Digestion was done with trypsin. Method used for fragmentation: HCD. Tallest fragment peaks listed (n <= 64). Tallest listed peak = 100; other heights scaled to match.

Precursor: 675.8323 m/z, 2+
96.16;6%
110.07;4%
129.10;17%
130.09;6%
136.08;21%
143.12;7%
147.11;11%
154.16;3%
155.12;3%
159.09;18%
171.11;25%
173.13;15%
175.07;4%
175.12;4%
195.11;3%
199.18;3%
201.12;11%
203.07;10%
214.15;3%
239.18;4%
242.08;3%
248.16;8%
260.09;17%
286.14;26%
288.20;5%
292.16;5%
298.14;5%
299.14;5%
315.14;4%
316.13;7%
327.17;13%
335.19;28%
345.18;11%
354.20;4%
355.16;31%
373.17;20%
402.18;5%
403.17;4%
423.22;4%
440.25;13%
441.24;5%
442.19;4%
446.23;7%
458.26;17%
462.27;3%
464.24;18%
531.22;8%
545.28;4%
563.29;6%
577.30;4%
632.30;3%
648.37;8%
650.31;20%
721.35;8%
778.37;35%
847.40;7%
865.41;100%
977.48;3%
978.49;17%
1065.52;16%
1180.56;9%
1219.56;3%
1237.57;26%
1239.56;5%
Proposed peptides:
* IGDSISGAWESTK | 0.99
Mods: none; Elemental formula: C58H91N15O22; Theoretical neutral mass: 1349.6463 Da; Mass error: +2.8 ppm; Explained intensity: 76%; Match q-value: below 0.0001; Order taken from the database: none
Peaks accounted for:
mz,ion
865.41,y8
778.37,y7
355.16,b4-H2O
335.19,y3
286.14,b3
1237.57,y12
171.11,b2
373.17,b4
650.31,y5
464.24,y4
159.09,immonium W
978.49,y9
129.10,y1-H2O
260.09,internal GDS
1065.52,y10
173.13,internal SI-CO
345.18,a4
201.12,internal SI
147.11,y1
203.07,internal DS
1180.56,y11
721.35,y6
248.16,y2
143.12,a2
446.23,y4-H2O
316.13,internal WE
847.40,y8-H2O
130.09,y1-NH3
402.18,internal SGAW
315.14,internal GAW
175.07,internal DS-CO
242.08,internal GDS-H2O
1219.56,y12-H2O
632.30,y5-H2O